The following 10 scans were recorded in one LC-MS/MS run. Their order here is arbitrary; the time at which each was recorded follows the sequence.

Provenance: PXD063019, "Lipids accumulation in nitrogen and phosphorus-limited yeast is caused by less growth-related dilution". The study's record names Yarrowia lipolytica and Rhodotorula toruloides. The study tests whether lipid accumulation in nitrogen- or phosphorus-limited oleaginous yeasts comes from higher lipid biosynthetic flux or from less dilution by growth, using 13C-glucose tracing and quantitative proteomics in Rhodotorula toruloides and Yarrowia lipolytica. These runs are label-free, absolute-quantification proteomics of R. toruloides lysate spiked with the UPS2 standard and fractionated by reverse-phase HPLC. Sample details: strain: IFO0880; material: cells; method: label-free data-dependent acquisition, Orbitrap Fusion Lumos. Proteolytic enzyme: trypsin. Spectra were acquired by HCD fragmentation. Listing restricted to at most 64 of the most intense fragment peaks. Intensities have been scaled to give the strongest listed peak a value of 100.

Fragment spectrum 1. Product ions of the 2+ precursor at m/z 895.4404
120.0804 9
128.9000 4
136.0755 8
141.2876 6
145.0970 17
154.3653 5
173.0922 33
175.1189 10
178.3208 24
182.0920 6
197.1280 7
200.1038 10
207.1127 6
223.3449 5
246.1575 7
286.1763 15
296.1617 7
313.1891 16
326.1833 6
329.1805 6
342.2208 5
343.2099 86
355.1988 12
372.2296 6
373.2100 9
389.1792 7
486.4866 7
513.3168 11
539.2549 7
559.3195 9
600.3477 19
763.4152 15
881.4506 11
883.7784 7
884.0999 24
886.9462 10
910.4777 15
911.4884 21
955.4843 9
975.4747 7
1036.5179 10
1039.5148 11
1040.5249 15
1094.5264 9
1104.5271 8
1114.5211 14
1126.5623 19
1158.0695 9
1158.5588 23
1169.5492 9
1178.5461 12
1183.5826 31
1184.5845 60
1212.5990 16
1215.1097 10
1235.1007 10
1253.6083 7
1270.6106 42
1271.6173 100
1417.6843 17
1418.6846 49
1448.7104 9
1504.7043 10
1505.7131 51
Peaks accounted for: 175.1189 is y1, 246.1575 is y2, 343.2099 is y3, 513.3168 is y5, 600.3477 is y6, 763.4152 is y7, 910.4777 is y8, 1039.5148 is y9, 1126.5623 is y10, 1183.5826 is y11, 1270.6106 is y12, 1417.6843 is y13, 1504.7043 is y14, 173.0922 is b2, 286.1763 is b3, 373.2100 is b4, 326.1833 is y3-NH3, 355.1988 is b4-H2O, 145.0970 is a2, 120.0804 is imm. F, 136.0755 is imm. Y
Leading candidate: TALSFSGSEFYSGIPAR - 99%
Elution time: 71.0 minutes

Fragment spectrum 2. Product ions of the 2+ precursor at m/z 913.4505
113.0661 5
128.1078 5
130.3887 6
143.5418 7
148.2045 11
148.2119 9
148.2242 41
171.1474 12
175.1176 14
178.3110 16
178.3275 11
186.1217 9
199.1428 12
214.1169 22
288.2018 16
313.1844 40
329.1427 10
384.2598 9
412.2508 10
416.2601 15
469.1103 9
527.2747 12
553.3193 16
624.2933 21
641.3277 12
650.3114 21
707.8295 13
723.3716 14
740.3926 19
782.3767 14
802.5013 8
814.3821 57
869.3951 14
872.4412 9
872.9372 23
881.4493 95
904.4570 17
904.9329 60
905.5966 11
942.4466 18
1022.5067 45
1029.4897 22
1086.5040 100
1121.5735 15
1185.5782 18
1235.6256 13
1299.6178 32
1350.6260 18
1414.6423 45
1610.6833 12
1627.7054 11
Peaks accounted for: 175.1176 is y1, 288.2018 is y2, 416.2601 is y3, 553.3193 is y4, 942.4466 is y7, 1029.4897 is y8, 1086.5040 is y9, 1185.5782 is y10, 1299.6178 is y11, 650.3114 is y11++, 1414.6423 is y12, 707.8295 is y12++, 814.3821 is y14++, 199.1428 is b2, 313.1844 is b3, 412.2508 is b4, 527.2747 is b5, 641.3277 is b6, 740.3926 is b7, 1022.5067 is y9-CH4SO, 1121.5735 is y10-CH4SO, 1235.6256 is y11-CH4SO, 782.3767 is y14-CH4SO++, 624.2933 is b6-NH3, 723.3716 is b7-NH3, 171.1474 is a2, 384.2598 is a4, 881.4493 is precursor-CH4SO++, 904.4570 is precursor-H2O++, 904.9329 is precursor-NH3++, 186.1217 is internal VN-CO, 214.1169 is internal VN, 329.1427 is internal NVD
Leading candidate: VVNVDNVGSNQM(ox)HQIR - 98%
Elution time: 31.0 minutes

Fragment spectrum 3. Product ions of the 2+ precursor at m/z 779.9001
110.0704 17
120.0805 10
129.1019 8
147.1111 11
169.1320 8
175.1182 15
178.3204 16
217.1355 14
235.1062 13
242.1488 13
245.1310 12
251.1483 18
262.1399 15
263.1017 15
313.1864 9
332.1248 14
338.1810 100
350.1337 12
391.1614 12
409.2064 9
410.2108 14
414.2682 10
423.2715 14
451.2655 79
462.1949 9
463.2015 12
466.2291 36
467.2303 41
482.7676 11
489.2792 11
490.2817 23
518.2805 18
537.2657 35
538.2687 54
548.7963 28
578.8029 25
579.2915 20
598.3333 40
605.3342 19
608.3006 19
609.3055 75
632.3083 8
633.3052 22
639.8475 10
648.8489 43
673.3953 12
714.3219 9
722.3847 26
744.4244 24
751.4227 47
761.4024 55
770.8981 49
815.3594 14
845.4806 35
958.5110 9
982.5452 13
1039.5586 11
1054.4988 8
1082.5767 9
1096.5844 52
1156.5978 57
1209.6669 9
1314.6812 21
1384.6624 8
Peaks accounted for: 175.1182 is y1, 673.3953 is y6, 744.4244 is y7, 845.4806 is y8, 982.5452 is y9, 1039.5586 is y10, 1096.5844 is y11, 548.7963 is y11++, 1209.6669 is y12, 605.3342 is y12++, 648.8489 is y13++, 722.3847 is y14++, 263.1017 is b2, 350.1337 is b3, 714.3219 is b7, 815.3594 is b8, 1384.6624 is b14, 482.7676 is y9-H2O++, 639.8475 is y13-H2O++, 332.1248 is b3-H2O, 1054.4988 is b11-H2O, 235.1062 is a2, 770.8981 is precursor-H2O++, 313.1864 is internal VNV, 110.0704 is imm. H, 120.0805 is imm. F
Leading candidate: DFSLGGHTASVNVVR - 99%
Elution time: 62.8 minutes

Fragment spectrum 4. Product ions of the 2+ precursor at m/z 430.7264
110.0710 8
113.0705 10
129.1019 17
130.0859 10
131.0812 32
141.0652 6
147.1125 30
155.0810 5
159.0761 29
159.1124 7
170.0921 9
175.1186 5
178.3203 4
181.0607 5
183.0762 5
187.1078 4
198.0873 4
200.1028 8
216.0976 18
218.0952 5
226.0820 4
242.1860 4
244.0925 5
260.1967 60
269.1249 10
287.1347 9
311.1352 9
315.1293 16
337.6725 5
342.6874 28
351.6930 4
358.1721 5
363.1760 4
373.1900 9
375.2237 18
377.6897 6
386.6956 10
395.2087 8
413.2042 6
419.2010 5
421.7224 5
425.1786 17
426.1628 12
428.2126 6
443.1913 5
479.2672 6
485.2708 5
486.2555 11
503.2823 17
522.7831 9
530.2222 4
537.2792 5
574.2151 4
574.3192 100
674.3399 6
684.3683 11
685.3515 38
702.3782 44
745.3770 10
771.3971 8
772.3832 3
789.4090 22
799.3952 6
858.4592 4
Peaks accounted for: 147.1125 is y1, 260.1967 is y2, 375.2237 is y3, 503.2823 is y4, 574.3192 is y5, 702.3782 is y6, 351.6930 is y6++, 789.4090 is y7, 395.2087 is y7++, 159.0761 is b2, 287.1347 is b3, 358.1721 is b4, 129.1019 is y1-H2O, 130.0859 is y1-NH3, 242.1860 is y2-H2O, 485.2708 is y4-H2O, 486.2555 is y4-NH3, 684.3683 is y6-H2O, 685.3515 is y6-NH3, 342.6874 is y6-H2O++, 771.3971 is y7-H2O, 772.3832 is y7-NH3, 386.6956 is y7-NH3++, 141.0652 is b2-H2O, 269.1249 is b3-H2O, 131.0812 is a2, 421.7224 is precursor-H2O++, 198.0873 is internal SQ-H2O, 200.1028 is internal QA, 216.0976 is internal SQ, 244.0925 is internal QD, 315.1293 is internal AQD, 428.2126 is internal AQDI, 443.1913 is internal QAQD
Leading candidate: ASQAQDIK - 99%
Elution time: 28.3 minutes

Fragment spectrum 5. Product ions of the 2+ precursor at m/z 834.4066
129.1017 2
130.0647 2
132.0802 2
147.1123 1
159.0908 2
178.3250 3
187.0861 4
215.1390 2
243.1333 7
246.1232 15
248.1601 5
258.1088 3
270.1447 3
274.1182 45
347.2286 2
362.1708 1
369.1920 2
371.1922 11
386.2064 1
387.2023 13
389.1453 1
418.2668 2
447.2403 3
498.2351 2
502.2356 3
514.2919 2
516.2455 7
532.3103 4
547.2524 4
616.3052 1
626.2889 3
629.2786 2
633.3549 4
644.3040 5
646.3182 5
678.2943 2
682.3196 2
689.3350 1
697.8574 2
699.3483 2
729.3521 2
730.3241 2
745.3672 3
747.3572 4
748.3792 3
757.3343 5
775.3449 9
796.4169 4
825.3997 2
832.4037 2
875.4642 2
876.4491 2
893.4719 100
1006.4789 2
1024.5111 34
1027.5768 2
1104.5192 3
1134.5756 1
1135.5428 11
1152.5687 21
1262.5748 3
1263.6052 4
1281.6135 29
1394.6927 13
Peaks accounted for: 147.1123 is y1, 248.1601 is y2, 347.2286 is y3, 418.2668 is y4, 532.3103 is y5, 633.3549 is y6, 796.4169 is y7, 893.4719 is y8, 447.2403 is y8++, 1024.5111 is y9, 1152.5687 is y10, 1281.6135 is y11, 1394.6927 is y12, 697.8574 is y12++, 274.1182 is b2, 387.2023 is b3, 516.2455 is b4, 644.3040 is b5, 775.3449 is b6, 129.1017 is y1-H2O, 514.2919 is y5-H2O, 875.4642 is y8-H2O, 876.4491 is y8-NH3, 1135.5428 is y10-NH3, 1263.6052 is y11-H2O, 689.3350 is y12-NH3++, 369.1920 is b3-H2O, 498.2351 is b4-H2O, 626.2889 is b5-H2O, 757.3343 is b6-H2O, 246.1232 is a2, 616.3052 is a5, 825.3997 is precursor-H2O++, 215.1390 is internal LE-CO, 243.1333 is internal LE, 258.1088 is internal EQ, 362.1708 is internal PYT, 371.1922 is internal LEQ, 386.2064 is internal TNAV, 389.1453 is internal EQM, 502.2356 is internal LEQM, 547.2524 is internal PYTNA, 646.3182 is internal PYTNAV, 159.0908 is imm. W
Leading candidate: SWLEQMPYTNAVTK - 99%
Elution time: 68.0 minutes

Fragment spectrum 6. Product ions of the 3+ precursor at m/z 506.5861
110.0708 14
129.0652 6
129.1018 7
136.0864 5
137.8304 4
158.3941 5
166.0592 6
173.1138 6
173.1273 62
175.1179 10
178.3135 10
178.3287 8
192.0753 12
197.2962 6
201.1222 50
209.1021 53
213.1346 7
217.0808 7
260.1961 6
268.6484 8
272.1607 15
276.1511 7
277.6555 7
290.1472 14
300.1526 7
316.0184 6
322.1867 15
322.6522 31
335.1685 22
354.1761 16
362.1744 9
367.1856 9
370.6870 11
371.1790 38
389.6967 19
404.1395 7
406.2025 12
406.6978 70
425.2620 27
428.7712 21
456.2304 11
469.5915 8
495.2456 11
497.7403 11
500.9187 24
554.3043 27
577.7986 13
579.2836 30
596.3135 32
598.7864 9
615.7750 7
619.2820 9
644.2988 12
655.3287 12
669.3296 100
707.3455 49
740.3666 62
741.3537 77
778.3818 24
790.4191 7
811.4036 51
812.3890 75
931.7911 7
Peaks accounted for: 175.1179 is y1, 425.2620 is y3, 213.1346 is y3++, 554.3043 is y4, 277.6555 is y4++, 669.3296 is y5, 335.1685 is y5++, 740.3666 is y6, 370.6870 is y6++, 811.4036 is y7, 406.2025 is y7++, 598.7864 is y11++, 655.3287 is y12++, 209.1021 is b2, 322.1867 is b3, 579.2836 is b6, 290.1472 is b6++, 707.3455 is b7, 354.1761 is b7++, 778.3818 is b8, 389.6967 is b8++, 615.7750 is b12++, 268.6484 is y4-H2O++, 362.1744 is y6-NH3++, 300.1526 is internal LAD, 110.0708 is imm. H
Leading candidate: AHLADAQAAN(deam)EHLR - 99%
Elution time: 24.8 minutes

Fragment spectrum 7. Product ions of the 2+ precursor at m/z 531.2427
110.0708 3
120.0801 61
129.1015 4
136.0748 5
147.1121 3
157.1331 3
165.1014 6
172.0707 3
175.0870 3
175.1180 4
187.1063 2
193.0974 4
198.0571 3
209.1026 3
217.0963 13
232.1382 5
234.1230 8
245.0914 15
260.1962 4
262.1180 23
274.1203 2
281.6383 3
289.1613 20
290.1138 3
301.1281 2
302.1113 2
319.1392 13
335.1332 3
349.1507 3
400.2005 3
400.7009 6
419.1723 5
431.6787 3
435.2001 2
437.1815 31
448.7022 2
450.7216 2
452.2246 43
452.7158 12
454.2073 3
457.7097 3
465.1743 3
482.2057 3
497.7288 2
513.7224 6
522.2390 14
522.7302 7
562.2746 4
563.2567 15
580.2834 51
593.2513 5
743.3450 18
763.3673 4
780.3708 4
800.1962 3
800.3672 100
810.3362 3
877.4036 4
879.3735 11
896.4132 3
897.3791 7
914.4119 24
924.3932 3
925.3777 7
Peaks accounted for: 175.1180 is y1, 232.1382 is y2, 289.1613 is y3, 452.2246 is y4, 580.2834 is y5, 743.3450 is y6, 800.3672 is y7, 914.4119 is y8, 457.7097 is y8++, 262.1180 is b2, 319.1392 is b3, 482.2057 is b4, 435.2001 is y4-NH3, 563.2567 is y5-NH3, 897.3791 is y8-NH3, 245.0914 is b2-NH3, 301.1281 is b3-H2O, 302.1113 is b3-NH3, 465.1743 is b4-NH3, 234.1230 is a2, 454.2073 is a4, 522.2390 is precursor-H2O++, 522.7302 is precursor-NH3++, 172.0707 is internal NG, 335.1332 is internal NGY, 349.1507 is internal GYQ, 120.0801 is imm. F, 136.0748 is imm. Y
Leading candidate: FNGYQYGGR - 99%
Elution time: 29.0 minutes

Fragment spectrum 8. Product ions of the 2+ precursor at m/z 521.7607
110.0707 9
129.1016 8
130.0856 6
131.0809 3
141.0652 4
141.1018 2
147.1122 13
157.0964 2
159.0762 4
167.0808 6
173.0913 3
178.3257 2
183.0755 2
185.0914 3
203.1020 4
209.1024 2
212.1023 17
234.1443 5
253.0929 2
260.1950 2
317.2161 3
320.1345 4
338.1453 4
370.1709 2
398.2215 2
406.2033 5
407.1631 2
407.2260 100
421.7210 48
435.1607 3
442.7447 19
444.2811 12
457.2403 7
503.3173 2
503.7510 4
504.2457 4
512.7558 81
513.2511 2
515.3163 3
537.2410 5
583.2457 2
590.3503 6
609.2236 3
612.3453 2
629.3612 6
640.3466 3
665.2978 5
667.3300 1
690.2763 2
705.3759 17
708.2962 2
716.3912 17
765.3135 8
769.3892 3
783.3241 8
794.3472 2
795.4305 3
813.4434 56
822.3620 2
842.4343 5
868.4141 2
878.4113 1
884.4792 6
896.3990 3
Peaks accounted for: 147.1122 is y1, 260.1950 is y2, 317.2161 is y3, 503.3173 is y5, 590.3503 is y6, 705.3759 is y7, 842.4343 is y8, 421.7210 is y8++, 457.2403 is y9++, 338.1453 is b3, 783.3241 is b8, 129.1016 is y1-H2O, 130.0856 is y1-NH3, 183.0755 is b2-H2O, 320.1345 is b3-H2O, 435.1607 is b4-H2O, 609.2236 is b6-H2O, 708.2962 is b7-H2O, 765.3135 is b8-H2O, 173.0913 is a2, 512.7558 is precursor-H2O++, 513.2511 is precursor-NH3++, 157.0964 is internal VG, 209.1024 is internal AH, 253.0929 is internal HD, 110.0707 is imm. H
Leading candidate: EAHDSSVGIK - 99%
Elution time: 21.5 minutes

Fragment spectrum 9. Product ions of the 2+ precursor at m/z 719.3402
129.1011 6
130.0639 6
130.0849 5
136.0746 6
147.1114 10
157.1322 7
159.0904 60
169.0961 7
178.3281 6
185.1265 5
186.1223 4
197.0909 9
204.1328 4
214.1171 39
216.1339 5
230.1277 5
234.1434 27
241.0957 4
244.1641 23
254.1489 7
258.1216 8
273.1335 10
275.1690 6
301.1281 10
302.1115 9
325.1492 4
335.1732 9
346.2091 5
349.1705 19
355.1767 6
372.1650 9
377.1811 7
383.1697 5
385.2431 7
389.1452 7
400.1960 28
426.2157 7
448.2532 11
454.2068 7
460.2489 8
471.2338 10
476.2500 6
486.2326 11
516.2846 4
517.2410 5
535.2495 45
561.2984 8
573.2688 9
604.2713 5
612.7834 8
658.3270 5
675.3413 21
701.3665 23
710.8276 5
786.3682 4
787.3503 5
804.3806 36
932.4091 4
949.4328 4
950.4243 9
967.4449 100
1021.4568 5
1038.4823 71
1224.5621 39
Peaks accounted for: 147.1114 is y1, 275.1690 is y2, 346.2091 is y3, 460.2489 is y4, 561.2984 is y5, 675.3413 is y6, 804.3806 is y7, 967.4449 is y8, 1038.4823 is y9, 1224.5621 is y10, 612.7834 is y10++, 214.1171 is b2, 400.1960 is b3, 471.2338 is b4, 129.1011 is y1-H2O, 130.0849 is y1-NH3, 786.3682 is y7-H2O, 787.3503 is y7-NH3, 949.4328 is y8-H2O, 950.4243 is y8-NH3, 1021.4568 is y9-NH3, 604.2713 is y10-NH3++, 197.0909 is b2-NH3, 383.1697 is b3-NH3, 454.2068 is b4-NH3, 186.1223 is a2, 710.8276 is precursor-NH3++, 230.1277 is internal WA-CO, 258.1216 is internal WA, 273.1335 is internal NW-CO, 301.1281 is internal NW, 372.1650 is internal NWA, 136.0746 is imm. Y, 159.0904 is imm. W
Leading candidate: VNWAYQ(deam)NTNAQK - 95%
Elution time: 36.6 minutes

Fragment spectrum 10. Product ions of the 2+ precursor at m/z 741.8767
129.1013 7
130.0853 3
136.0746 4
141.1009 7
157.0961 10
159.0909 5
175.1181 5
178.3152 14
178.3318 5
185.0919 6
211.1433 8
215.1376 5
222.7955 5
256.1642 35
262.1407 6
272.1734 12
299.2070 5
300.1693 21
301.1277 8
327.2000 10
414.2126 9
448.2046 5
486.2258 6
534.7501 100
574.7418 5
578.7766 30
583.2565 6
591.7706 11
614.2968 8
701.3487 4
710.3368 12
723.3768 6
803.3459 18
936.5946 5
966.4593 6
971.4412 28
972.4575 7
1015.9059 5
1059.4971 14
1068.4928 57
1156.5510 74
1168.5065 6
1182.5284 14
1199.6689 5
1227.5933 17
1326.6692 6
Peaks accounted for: 262.1407 is y2, 448.2046 is y4, 710.3368 is y6, 972.4575 is y8, 1059.4971 is y9, 1156.5510 is y10, 578.7766 is y10++, 1227.5933 is y11, 614.2968 is y11++, 1326.6692 is y12, 157.0961 is b2, 256.1642 is b3, 327.2000 is b4, 130.0853 is y1-NH3, 129.1013 is a2, 299.2070 is a4, 136.0746 is imm. Y
Leading candidate: GVVAPSYVYVADN(deam)K - 99%
Elution time: 54.4 minutes